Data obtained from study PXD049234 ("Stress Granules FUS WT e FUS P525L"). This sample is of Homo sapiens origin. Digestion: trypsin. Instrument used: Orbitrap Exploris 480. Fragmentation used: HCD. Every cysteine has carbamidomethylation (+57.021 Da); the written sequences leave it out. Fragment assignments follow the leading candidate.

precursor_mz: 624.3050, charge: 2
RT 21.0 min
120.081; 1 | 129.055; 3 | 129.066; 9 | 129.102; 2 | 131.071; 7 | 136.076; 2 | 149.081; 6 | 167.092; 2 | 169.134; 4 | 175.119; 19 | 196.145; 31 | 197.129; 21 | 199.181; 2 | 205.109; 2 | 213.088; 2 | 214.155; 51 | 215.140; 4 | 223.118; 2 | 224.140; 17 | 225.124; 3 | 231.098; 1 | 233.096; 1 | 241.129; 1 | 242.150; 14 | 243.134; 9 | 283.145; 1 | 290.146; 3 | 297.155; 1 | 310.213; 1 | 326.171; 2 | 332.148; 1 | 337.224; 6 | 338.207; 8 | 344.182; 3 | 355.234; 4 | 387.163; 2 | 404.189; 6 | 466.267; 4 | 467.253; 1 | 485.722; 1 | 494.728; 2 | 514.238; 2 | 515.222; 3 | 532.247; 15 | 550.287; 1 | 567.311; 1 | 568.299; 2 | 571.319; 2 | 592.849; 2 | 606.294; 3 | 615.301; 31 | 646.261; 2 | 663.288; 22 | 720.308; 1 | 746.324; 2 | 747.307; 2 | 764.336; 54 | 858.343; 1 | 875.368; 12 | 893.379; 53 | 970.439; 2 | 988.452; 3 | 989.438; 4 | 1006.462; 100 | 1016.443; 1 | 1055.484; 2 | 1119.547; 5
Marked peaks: 175.12 = y1+ +R, 290.15 = y2+ +D, 404.19 = y3+ +N, 532.25 = y4+ +Q, 663.29 = y5+ +M, 332.15 = y5++, 764.34 = y6+ +T, 893.38 = y7+ +E, 1006.46 = y8+ +L, 1119.55 = y9+ +I, 242.15 = b2+ +QI, 355.23 = b3+ +L, 387.16 = y3-NH3+, 514.24 = y4-H2O+, 515.22 = y4-NH3+, 646.26 = y5-NH3+, 746.32 = y6-H2O+, 747.31 = y6-NH3+, 875.37 = y7-H2O+, 988.45 = y8-H2O+, 989.44 = y8-NH3+, 494.73 = y8-H2O++, 224.14 = b2-H2O+, 225.12 = b2-NH3+, 337.22 = b3-H2O+, 338.21 = b3-NH3+, 466.27 = b4-H2O+, 467.25 = b4-NH3+, 567.31 = b5-H2O+, 568.30 = b5-NH3+, 1055.48 = b9-H2O+, 214.16 = a2+, 615.30 = parent-H2O++, 213.09 = int(ET-H2O), 215.14 = int(LE-CO), 231.10 = int(ET), 233.10 = int(TM), 243.13 = int(LE), 326.17 = int(LET-H2O), 344.18 = int(LET)
Best candidate: QILETMQNDR
Est. probability: 99%
Modifications: none | Elemental formula: C50H86N16O19S | Backbone bonds with an ion: 9 of 9 | Residues the ladder does not order: none